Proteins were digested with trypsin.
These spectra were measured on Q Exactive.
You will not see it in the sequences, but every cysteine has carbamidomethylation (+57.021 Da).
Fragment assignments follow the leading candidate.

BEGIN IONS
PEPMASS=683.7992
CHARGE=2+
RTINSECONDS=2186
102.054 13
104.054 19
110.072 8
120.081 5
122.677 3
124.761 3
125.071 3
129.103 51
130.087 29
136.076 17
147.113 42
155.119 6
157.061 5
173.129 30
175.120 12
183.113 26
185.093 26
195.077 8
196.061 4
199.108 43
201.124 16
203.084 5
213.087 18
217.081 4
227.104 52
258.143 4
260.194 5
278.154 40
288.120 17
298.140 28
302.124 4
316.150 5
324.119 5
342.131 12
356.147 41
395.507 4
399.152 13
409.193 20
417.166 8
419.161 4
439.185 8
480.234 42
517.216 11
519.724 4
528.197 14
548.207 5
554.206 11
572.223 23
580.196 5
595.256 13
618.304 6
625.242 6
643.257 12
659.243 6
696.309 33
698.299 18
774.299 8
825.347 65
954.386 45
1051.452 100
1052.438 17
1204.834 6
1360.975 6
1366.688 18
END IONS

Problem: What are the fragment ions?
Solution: imm E at 102.05, imm M at 104.05, y1-H2O at 129.10, y1-NH3 at 130.09, y1 at 147.11, a2 at 173.13, b2-H2O at 183.11, int DP-CO at 185.09, int PE-CO at 199.11, b2 at 201.12, int AM at 203.08, int DP at 213.09, int TD at 217.08, int PE at 227.10, y2 at 278.15, int TDA at 288.12, b3-H2O at 298.14, b3 at 316.15, int DPE-H2O at 324.12, int DPE at 342.13, int PEE at 356.15, y3 at 409.19, int TDAM at 419.16, y4 at 480.23, y9-H2O++ at 517.22, int PEETD at 572.22, y5 at 595.26, int PEETDA at 643.26, y6 at 696.31, y7 at 825.35, y8 at 954.39, y9 at 1051.45

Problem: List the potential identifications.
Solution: LSDPEETDAMMK
Probability correct: 99%

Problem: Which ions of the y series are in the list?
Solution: y1, y2, y3, y4, y5, y6, y7, y8 and y9.

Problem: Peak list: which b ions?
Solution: b2 and b3.

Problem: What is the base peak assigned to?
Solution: It is y9 at m/z 1051.452: the last 9 residues (PEETDAMMK), charge 1+.

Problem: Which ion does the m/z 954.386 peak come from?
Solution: Ion: y8. m/z: 954.386. Corresponds to the last 8 residues (EETDAMMK), charge 1+.